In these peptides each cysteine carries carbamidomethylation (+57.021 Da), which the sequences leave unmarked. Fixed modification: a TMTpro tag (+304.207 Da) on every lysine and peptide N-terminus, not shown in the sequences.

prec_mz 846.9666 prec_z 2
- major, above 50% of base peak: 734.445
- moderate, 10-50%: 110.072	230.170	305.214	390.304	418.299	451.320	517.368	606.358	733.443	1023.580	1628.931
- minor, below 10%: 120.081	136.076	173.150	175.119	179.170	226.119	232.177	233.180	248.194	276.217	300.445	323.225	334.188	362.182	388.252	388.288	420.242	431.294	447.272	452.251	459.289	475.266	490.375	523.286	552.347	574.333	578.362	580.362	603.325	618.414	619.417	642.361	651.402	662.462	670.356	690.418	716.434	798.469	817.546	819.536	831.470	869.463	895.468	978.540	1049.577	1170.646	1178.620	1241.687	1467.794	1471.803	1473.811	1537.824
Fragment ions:
451.320 y1+ +K
580.362 y2+ +E
651.402 y3+ +A
798.469 y4+ +F
1023.580 y6+ +PQ
1170.646 y7+ +F
1241.687 y8+ +A
452.251 b1+ +M(ox)
523.286 b2+ +A
670.356 b3+ +F
895.468 b5+ +PQ
459.289 b2-CH4SO+
606.358 b3-CH4SO+
831.470 b5-CH4SO+
978.540 b6-CH4SO+
1049.577 b7-CH4SO+
1178.620 b8-CH4SO+
642.361 a3+
120.081 F immonium
305.214 whole tag
Sequence: M(ox)AFPQFAEK
Posterior probability: 99%
Alternative assignments: none
Modifications: oxidation on M1 | Molecular formula: C66[13C]14H123N13[15N]4O20S | Precursor error: -0.9 ppm | Protein: Ubiquitin carboxyl-terminal hydrolase 14 (USP14, P54578) | Observed mass: 1691.919 Da | Cleavage: one end was not made by the enzyme

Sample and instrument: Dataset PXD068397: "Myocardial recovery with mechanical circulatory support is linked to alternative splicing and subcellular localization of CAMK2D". The sample was prepared from Homo sapiens. The digestion used trypsin. Which instrument? Q Exactive HF-X. The software merged each recognised isotope cluster into one peak at charge 1.